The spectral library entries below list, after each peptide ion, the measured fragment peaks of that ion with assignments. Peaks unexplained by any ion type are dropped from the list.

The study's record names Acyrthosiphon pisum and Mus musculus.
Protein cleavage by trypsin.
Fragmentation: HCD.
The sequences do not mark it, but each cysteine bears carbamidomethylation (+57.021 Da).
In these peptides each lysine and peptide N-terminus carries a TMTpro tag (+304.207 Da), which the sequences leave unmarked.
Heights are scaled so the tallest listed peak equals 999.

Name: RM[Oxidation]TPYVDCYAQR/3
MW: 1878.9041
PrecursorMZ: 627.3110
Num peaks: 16
112.087 69 imm. R-NH3
136.076 187 imm. Y
175.119 311 y1
231.162 56 b1++
286.152 55 y2-NH3
537.279 55 y4
605.977 593 precursor-CH4SO+++
606.311 999 precursor-CH4SO+++ M+1
697.309 408 y5
812.336 221 y6
911.404 130 y7
1074.469 67 y8
1171.522 279 y9
1272.569 54 y10
1273.573 58 y10 M+1
1355.605 64 y11-CH4SO
Estimated confidence: 0.99

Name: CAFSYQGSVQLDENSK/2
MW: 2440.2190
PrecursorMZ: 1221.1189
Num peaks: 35
305.215 393 tag ion
451.320 528 y1
465.245 814 b1
536.282 702 b2
538.352 586 y2
652.395 584 y3
655.356 359 a3
683.351 999 b3
763.427 186 y4-H2O
770.382 873 b4
781.438 815 y4
896.465 596 y5
905.450 291 a5
915.436 316 b5-H2O
933.447 589 b5
1009.550 573 y6
1033.510 165 a6
1061.505 805 b6
1118.526 337 b7
1120.585 210 y7-NH3
1137.609 574 y7
1177.564 169 a8
1187.548 204 b8-H2O
1205.560 534 b8
1212.121 161 precursor-H2O++
1212.608 381 precursor-NH3++
1236.677 249 y8
1286.617 231 b9-H2O
1304.628 405 b9
1323.708 211 y9
1380.730 567 y10
1432.686 419 b10
1545.769 162 b11
1660.796 308 b12
1758.885 162 y13
Estimated confidence: 0.99

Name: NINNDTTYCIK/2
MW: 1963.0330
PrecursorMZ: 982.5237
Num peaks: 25
305.215 272 tag ion
419.258 795 b1
451.320 999 y1
504.347 240 a2
532.342 410 b2
564.404 382 y2
646.385 311 b3
724.435 724 y3
760.427 208 b4
875.455 753 b5
887.499 487 y4
974.012 399 precursor-NH3++
976.503 287 b6
988.547 295 y5
1059.540 193 b7-H2O
1077.550 385 b7
1089.594 459 y6
1204.622 171 y7
1212.619 126 a8
1222.604 158 b8-H2O
1240.614 284 b8
1318.665 175 y8
1400.644 356 b9
1432.707 207 y9
1513.728 200 b10
Estimated confidence: 0.99